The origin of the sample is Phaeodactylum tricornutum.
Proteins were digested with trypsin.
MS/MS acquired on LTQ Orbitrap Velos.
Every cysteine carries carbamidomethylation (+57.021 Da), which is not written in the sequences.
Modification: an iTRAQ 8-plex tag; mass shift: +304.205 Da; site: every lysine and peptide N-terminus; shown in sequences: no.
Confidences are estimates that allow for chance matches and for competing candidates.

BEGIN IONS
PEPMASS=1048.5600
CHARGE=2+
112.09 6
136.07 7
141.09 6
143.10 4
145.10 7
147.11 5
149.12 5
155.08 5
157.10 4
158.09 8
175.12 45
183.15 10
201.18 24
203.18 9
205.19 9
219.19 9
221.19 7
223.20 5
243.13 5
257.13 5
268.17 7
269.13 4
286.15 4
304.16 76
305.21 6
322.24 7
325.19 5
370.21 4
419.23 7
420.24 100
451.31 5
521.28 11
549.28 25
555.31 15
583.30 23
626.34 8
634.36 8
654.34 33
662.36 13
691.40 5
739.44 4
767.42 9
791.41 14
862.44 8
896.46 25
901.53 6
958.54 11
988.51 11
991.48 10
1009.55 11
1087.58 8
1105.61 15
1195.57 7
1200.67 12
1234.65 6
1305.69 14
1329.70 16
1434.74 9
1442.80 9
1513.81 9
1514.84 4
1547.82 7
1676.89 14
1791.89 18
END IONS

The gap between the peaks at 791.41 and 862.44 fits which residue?
The gap equals 71.03 and corresponds to alanine (A), which has a residue mass of 71.04.

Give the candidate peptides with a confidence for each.
DELEAEFGPIGAQIFR
Reliability: 0.99

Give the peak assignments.
112.09 (imm. R-NH3), 155.08 (GP internal), 158.09 (y1-NH3), 175.12 (y1), 243.13 (EL internal), 257.13 (GAQ internal), 268.17 (GPI internal), 305.21 (intact tag), 325.19 (GPIG internal), 370.21 (IGAQ internal), 420.24 (b1), 521.28 (a2), 549.28 (b2), 634.36 (y5), 662.36 (b3), 691.40 (y6), 791.41 (b4), 862.44 (b5), 901.53 (y8), 958.54 (y9), 991.48 (b6), 1105.61 (y10), 1195.57 (b8), 1234.65 (y11), 1305.69 (y12), 1434.74 (y13), 1547.82 (y14), 1676.89 (y15)